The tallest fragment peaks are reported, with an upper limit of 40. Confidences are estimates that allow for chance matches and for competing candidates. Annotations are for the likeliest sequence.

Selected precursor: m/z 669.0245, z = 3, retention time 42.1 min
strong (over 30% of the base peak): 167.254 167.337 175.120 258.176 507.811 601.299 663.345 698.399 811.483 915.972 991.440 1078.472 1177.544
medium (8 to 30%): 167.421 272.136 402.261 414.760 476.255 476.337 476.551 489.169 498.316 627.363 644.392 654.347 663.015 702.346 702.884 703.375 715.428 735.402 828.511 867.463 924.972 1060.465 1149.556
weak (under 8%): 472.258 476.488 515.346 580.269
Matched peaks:
- 175.120: y1 +R
- 402.261: y3 +AR
- 515.346: y4 +I
- 258.176: y4++
- 644.392: y5 +E
- 715.428: y6 +A
- 828.511: y7 +I
- 414.760: y7++
- 507.811: y9++ +SV
- 702.884: y13++
- 867.463: y16++ +TVE
- 924.972: y17++ +D
- 272.136: b2 +RD
- 472.258: b4 +TV
- 601.299: b5 +E
- 702.346: b6 +T
- 991.440: b9 +SSD
- 1078.472: b10 +S
- 1177.544: b11 +V
- 915.972: b17++
- 498.316: y4-NH3
- 627.363: y5-NH3
- 698.399: y6-NH3
- 811.483: y7-NH3
- 1060.465: b10-H2O
- 580.269: b11-H2O++
- 663.015: precursor-H2O+++
- 663.345: precursor-NH3+++
Best candidate: RDTVETSSDSVIAEIARR (0.99)
Mods: none; Calculated monoisotopic mass: 2004.0236 Da; Mass error: +14.0 ppm; Share of listed intensity explained: 80%; Bonds covered: 13 of 17; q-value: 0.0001; From protein: Protein SLX4IP (SLX4IP, Q5VYV7); Order not fixed by the main ion series: T3-V4, S7-D9, A16-R17

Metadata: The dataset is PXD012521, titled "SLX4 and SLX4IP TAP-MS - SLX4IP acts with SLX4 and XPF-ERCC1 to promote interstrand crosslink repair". The sample analysed here came from Homo sapiens. The sample: strain: HEK293T; material: cells; genotype: stable expression of C-terminal SFB-tagged SLX4IP; treatment: untreated; extract: tandem affinity purification (streptavidin and S-protein beads). The proteins had been digested by trypsin. Recorded with HCD fragmentation (instrument: Q Exactive).